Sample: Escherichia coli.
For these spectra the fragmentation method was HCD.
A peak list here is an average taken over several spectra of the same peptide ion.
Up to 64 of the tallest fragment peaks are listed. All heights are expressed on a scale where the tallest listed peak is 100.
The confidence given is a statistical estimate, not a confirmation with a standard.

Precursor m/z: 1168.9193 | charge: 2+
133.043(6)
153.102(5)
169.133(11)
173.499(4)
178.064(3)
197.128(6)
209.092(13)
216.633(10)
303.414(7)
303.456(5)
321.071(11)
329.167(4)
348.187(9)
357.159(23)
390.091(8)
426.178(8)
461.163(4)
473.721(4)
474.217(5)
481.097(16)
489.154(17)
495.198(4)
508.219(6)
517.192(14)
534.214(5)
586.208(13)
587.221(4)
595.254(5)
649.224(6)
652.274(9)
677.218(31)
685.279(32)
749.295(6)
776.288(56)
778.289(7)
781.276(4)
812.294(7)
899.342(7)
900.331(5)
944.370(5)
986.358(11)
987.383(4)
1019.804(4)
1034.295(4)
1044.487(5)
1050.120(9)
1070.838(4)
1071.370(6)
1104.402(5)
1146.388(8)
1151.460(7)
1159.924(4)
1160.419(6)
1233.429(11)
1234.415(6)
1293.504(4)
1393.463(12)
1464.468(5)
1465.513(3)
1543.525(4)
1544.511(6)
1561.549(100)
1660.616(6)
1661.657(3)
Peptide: PVC[+57.0215]C[+57.0215]C[+57.0215]VPAC[+57.0215]SC[+57.0215]SSC[+57.0215]GSC[+57.0215]GGSK
ID confidence: very strong
Theoretical neutral mass: 2335.8241 Da
Cleavages seen: 16 of 20
Order not shown by the fragments: P1-V2, G18-K21
Annotation: y4 = 348.187, y5 = 508.219, y6 = 595.254, y7 = 652.274, y8 = 812.294, y9 = 899.342, y10 = 986.358, y11 = 1146.388, y12 = 1233.429, y13 = 1393.463, y14 = 1464.468, y15 = 1561.549, y15^2 = 781.276, y16 = 1660.616, y19^2 = 1070.838, b2 = 197.128, b3 = 357.159, b4 = 517.192, b5 = 677.218, b6 = 776.288, b8 = 944.370, b9 = 1104.402, y15-H2O = 1543.525, y15-NH3 = 1544.511, a2 = 169.133, a3 = 329.167, a5 = 649.224, parent-H2O^2 = 1159.924, parent-NH3^2 = 1160.419, int(C[+57.0215]C[+57.0215]) = 321.071, int(C[+57.0215]C[+57.0215]C[+57.0215]) = 481.097, immonium C(cam) = 133.043, y9 13C = 900.331, y12 13C = 1234.415